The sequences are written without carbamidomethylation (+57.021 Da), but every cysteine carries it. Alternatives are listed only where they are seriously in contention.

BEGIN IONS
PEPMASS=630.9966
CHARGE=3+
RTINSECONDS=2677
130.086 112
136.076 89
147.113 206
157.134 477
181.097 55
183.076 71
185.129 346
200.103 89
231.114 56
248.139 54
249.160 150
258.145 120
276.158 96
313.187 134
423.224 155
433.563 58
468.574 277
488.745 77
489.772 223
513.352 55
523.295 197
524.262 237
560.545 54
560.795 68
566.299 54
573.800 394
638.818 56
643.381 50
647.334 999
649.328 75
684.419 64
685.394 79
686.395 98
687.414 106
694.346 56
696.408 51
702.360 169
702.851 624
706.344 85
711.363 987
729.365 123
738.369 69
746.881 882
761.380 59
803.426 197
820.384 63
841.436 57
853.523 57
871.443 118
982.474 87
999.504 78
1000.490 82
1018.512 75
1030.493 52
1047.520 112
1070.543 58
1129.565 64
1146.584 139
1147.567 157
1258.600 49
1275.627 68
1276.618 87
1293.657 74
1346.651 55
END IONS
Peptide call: (+42.01)-DKLAQFVARNGPEFEK
Probability: 80%
Close rivals: DK(+42.01)LAQFVARNGPEFEK (15%)
From protein: Calcium homeostasis endoplasmic reticulum protein (CHERP, Q8IWX8)
Residues: 17-32
Species: Homo sapiens
Matched peaks, taking the likeliest candidate:
130.086,y1-17
147.113,y1
157.134,internal LA-28
185.129,internal LA
200.103,internal AQ
258.145,a2
276.158,y2
313.187,internal LAQ
423.224,y3
488.745,y8^2
524.262,y9^2
573.800,y10^2
638.818,y11-17^2
647.334,y11^2
649.328,y5
702.360,y12-18^2
702.851,y12-17^2
706.344,y6
711.363,y12^2
738.369,y13-17^2
746.881,y13^2
803.426,y14^2
820.384,y7
1030.493,y9-17
1047.520,y9
1129.565,y10-17
1146.584,y10
1276.618,y11-17
1293.657,y11

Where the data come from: Source species: Homo sapiens. The sample: strain: U2OS; treatment: untreated; time: 0 h; extract: His10-SUMO-2 conjugate purification (denaturing). Fragmented by HCD.